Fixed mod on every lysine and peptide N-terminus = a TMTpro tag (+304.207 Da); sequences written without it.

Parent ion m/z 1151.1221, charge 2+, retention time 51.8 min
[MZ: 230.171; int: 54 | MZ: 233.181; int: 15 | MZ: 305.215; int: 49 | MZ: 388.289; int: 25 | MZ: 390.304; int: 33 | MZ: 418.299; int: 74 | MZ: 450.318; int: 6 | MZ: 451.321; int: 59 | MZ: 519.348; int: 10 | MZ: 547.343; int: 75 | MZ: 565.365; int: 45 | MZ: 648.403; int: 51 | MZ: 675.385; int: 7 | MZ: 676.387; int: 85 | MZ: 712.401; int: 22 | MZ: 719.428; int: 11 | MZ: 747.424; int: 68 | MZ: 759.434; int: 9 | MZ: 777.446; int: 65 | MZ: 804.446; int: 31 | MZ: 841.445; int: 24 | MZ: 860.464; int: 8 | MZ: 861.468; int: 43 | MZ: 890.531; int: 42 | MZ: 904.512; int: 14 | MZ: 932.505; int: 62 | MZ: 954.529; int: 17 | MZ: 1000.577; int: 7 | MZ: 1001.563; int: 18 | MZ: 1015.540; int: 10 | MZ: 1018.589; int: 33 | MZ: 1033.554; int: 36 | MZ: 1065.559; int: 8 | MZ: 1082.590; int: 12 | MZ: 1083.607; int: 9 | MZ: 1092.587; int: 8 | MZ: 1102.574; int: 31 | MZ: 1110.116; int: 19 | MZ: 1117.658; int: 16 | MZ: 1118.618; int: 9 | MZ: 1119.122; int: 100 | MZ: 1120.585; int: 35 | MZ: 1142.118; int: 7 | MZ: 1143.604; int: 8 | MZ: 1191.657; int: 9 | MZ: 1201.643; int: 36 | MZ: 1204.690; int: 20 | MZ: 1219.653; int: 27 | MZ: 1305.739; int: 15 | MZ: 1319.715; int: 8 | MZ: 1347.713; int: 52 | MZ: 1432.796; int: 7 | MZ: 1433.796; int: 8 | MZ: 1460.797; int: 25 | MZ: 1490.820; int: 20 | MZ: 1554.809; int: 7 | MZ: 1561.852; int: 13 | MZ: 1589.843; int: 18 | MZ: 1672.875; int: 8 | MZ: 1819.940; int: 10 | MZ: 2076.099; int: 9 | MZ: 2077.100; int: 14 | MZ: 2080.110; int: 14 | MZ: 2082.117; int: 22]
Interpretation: LEEAGGATSVQIEM[Oxidation]NK (very high)
Modified residues: oxidation on M14 | Formula: C85[13C]14H167N21[15N]4O34S | Theoretical neutral mass: 2300.2179 Da | Precursor mass error: +5.1 ppm | Cleavages seen: 15 of 15 | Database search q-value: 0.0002
Peak identities: 451.321: y1, 565.365: y2, 712.401: y3, 841.445: y4, 954.529: y5, 1082.590: y6, 1554.809: y12, 418.299: b1, 547.343: b2, 676.387: b3, 747.424: b4, 804.446: b5, 861.468: b6, 932.505: b7, 1033.554: b8, 1120.585: b9, 1219.653: b10, 1347.713: b11, 1460.797: b12, 1589.843: b13, 648.403: y3-CH4SO, 777.446: y4-CH4SO, 890.531: y5-CH4SO, 1018.589: y6-CH4SO, 1065.559: y6-NH3, 1117.658: y7-CH4SO, 1204.690: y8-CH4SO, 1305.739: y9-CH4SO, 1433.796: y11-CH4SO, 1490.820: y12-CH4SO, 1819.940: y15-CH4SO, 1015.540: b8-H2O, 1102.574: b9-H2O, 1201.643: b10-H2O, 1672.875: b14-CH4SO, 390.304: a1, 519.348: a2, 719.428: a4, 904.512: a7, 1092.587: a9, 1191.657: a10, 1319.715: a11, 1432.796: a12, 1561.852: a13, 1119.122: prec-CH4SO^2+, 1142.118: prec-H2O^2+, 305.215: tag ion

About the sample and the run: Sample species: Mus musculus. Sample conditions: material: heart tissue; fraction: 31. Protease for the digest: trypsin. Acquired on Q Exactive HF with HCD.